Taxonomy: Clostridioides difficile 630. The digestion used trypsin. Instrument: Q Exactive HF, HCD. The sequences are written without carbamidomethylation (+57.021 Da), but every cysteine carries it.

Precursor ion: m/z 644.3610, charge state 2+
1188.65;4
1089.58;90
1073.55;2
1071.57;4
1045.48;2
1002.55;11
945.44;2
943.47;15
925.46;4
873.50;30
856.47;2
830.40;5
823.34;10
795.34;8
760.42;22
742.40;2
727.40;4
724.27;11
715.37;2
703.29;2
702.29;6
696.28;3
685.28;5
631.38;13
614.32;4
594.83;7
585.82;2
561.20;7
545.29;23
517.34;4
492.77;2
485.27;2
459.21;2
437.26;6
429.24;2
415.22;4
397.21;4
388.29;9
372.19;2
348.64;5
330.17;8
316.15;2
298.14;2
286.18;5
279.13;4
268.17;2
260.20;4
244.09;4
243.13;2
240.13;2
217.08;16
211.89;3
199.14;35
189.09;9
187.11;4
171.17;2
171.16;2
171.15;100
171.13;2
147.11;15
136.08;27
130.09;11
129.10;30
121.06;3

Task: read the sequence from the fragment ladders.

The precursor sits at m/z 644.3610 with charge 2+, so the neutral mass is 1286.707 Da.

y ladder, read from the C-terminal end, beginning with water plus a proton (19.018):
y1 147.11: +128.09 = K
y2 260.20: +113.09 = L/I
y3 388.29: +128.09 = K
y4 517.34: +129.05 = E
y5 631.38: +114.04 = N
y6 760.42: +129.04 = E
y7 873.50: +113.08 = L/I
y8 1002.55: +129.05 = E
y9 1089.58: +87.03 = S
y10 1188.65: +99.07 = V
How far from the last y ion to MH+? 99.06 = V

b ladder as read from the N-terminus, with a proton (1.007) as the base:
b2 199.14: +198.13 = maybe V + V
b3 286.18: +87.04 = S
b4 415.22: +129.04 = E

VVSELENEKIK matches; calculated mass 1286.708 Da. The steps do not tell L from I, so the letters chosen there are not shown by the ladders.

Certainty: 99%
Annotation:
ion	m/z
y1	147.11
y2	260.20
y3	388.29
y4	517.34
y5	631.38
y6	760.42
y7	873.50
y7^2	437.26
y8	1002.55
y9	1089.58
y9^2	545.29
y10	1188.65
y10^2	594.83
b2	199.14
b3	286.18
b4	415.22
y1-18	129.10
y1-17	130.09
y6-18	742.40
y7-17	856.47
y8-18^2	492.77
y9-18	1071.57
y10-18^2	585.82
b3-18	268.17
b4-18	397.21
a2	171.15
internal VS	187.11
internal SE-28	189.09
internal SE	217.08
internal EL	243.13
internal EN	244.09
internal VSE-18	298.14
internal VSE	316.15
internal SEL	330.17
internal NEK	372.19
internal VSEL	429.24
internal SELE	459.21
internal NEKI	485.27